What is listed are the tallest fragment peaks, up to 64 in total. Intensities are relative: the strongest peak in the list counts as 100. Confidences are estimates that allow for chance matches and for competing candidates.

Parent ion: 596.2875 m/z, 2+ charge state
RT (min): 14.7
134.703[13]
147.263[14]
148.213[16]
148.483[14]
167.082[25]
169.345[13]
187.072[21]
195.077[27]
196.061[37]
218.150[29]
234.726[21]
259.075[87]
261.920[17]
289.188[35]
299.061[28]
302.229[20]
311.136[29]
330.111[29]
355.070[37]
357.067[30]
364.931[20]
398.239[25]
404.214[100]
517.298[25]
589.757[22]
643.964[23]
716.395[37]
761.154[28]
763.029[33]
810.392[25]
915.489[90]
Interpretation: EM(ox)AQQALDAAK
Confidence: confident
Molecular formula: C48H82N14O19S
Calculated mass: 1190.5601 Da
Matched intensity: 47%
Cleavages seen: 6 of 10
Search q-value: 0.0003
From protein: Uncharacterized protein (THSYN_27740, A0A2K8UFM0)
Protein's organism: Candidatus Thiodictyon
Measured neutral mass: 1190.560 Da
Marked peaks: [(404.214, "y4"), (915.489, "y9"), (259.075, "b2-H2O"), (716.395, "y7"), (289.188, "y3"), (330.111, "b3-H2O"), (218.150, "y2"), (517.298, "y5"), (187.072, "int. DA")]

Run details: This sample is of Candidatus Thiodictyon syntrophicum str. Cad16 origin. Experimental condition: strain: Cad16T; genome: GCA_002813775.1; material: cells from in situ dialysis bag culture; medium: autotrophic Pfennig's medium II; setting: Lake Cadagno chemocline, in situ. Cleavage enzyme: trypsin. Mass spectrometer Q Exactive, fragmentation HCD.